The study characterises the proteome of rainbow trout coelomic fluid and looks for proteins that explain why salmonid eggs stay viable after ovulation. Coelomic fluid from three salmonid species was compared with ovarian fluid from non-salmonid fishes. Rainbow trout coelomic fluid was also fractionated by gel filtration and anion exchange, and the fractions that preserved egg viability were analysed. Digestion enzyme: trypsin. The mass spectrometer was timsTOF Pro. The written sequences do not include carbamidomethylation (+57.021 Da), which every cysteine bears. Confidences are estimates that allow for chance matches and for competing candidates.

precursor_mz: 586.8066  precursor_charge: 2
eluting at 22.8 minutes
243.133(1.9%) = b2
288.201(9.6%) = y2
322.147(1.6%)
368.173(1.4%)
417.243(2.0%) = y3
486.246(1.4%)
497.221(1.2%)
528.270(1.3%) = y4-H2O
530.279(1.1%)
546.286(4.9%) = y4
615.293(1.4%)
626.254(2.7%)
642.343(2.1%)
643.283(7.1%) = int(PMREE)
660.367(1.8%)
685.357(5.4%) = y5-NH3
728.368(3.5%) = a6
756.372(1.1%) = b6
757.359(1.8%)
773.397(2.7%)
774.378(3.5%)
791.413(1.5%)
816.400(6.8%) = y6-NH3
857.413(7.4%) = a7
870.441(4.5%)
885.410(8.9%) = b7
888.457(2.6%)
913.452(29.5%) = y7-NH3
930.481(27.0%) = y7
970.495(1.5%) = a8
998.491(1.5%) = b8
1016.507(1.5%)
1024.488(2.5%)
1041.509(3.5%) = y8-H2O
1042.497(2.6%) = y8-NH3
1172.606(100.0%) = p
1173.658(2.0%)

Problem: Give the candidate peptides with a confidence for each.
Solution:
1. IEPMREELR: very high, 98%

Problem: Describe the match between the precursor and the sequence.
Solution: Theory gives m/z 586.8082; the error is then -2.8 ppm.